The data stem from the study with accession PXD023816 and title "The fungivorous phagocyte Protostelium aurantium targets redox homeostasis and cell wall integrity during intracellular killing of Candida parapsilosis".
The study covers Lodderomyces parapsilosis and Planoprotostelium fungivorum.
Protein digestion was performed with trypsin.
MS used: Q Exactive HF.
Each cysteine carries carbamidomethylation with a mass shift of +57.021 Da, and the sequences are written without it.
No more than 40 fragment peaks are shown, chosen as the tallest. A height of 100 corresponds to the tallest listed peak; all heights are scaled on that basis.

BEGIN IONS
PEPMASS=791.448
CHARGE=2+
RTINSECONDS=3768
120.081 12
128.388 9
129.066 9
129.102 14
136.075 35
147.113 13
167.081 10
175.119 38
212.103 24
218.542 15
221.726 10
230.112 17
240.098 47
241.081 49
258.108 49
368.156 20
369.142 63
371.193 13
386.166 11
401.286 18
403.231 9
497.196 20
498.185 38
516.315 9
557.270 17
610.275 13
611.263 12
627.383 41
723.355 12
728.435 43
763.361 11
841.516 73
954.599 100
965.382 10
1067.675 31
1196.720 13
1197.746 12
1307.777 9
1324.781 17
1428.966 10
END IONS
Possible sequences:
1. QEQEIIITPELLR: 99%
Elemental formula: C70H120N18O23 | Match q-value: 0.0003 | Source protein: Peptidase S53 domain-containing protein (PROFUN_14713, A0A2P6MZ51) | Protein positions: 195-207 | Neutral mass: 1580.881 Da
Assigned peaks:
175.119,y1
401.286,y3
627.383,y5
728.435,y6
841.516,y7
954.599,y8
1067.675,y9
1196.720,y10
1324.781,y11
258.108,b2
386.166,b3
240.098,b2-H2O
241.081,b2-NH3
368.156,b3-H2O
369.142,b3-NH3
497.196,b4-H2O
498.185,b4-NH3
610.275,b5-H2O
611.263,b5-NH3
230.112,a2
371.193,int(QEI)